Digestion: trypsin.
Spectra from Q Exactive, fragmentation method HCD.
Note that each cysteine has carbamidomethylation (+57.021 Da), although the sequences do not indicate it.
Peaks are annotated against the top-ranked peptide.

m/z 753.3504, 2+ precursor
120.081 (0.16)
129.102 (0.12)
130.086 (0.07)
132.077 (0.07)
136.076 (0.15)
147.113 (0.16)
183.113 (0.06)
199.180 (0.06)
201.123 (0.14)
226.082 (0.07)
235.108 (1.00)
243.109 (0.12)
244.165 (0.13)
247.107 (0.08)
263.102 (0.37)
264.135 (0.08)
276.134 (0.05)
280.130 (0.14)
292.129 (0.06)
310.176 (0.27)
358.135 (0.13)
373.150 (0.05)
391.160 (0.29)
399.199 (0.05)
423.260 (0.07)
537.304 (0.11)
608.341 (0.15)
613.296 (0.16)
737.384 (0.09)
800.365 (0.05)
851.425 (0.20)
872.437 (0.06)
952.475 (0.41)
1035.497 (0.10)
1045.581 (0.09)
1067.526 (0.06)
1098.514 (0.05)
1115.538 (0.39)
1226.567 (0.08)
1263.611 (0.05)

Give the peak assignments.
{"y1": 147.113, "y2": 310.176, "y3": 423.260, "y4": 537.304, "y5": 608.341, "y6": 737.384, "y7": 851.425, "y8": 952.475, "y9": 1115.538, "b2": 263.102, "b3": 391.160, "y1-18": 129.102, "y1-17": 130.086, "y9-17": 1098.514, "y10-17": 1226.567, "y10-18^2+": 613.296, "b3-18": 373.150, "a2": 235.108, "int. QY-28": 264.135, "int. FQ": 276.134, "int. QY": 292.129, "imm F": 120.081, "imm Y": 136.076}

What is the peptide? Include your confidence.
{"DFQYTNEANIYK": "99%"}